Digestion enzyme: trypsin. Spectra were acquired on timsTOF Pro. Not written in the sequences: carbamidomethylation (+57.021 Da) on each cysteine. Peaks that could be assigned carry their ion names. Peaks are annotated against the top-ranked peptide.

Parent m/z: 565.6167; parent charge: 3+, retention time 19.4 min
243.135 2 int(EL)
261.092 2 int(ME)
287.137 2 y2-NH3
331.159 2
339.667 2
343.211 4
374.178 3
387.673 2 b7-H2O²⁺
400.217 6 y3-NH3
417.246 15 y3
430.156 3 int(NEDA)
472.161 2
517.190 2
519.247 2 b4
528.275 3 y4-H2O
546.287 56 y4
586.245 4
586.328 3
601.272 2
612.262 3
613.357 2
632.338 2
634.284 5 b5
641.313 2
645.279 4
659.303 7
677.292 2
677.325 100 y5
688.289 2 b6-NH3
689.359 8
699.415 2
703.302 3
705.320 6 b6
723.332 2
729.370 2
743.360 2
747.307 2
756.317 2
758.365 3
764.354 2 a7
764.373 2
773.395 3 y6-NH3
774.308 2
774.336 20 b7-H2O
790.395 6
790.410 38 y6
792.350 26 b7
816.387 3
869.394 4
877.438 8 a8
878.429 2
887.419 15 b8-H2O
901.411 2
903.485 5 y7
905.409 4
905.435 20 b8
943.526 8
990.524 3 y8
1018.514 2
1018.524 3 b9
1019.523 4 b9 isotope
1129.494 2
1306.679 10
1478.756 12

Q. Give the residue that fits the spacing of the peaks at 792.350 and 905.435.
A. The interval measures 113.085 and matches leucine or isoleucine (L/I), residue mass 113.084.

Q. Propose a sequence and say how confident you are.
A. FKNEDASLLMELER (99%)
Likely co-fragmented peptide: DVTAFESPFLKDPAR, 3+, precursor 564.95. Ions: 343.211 y3 | 586.328 y5 | 699.415 y6 | 1306.679 y11 | 1478.756 y13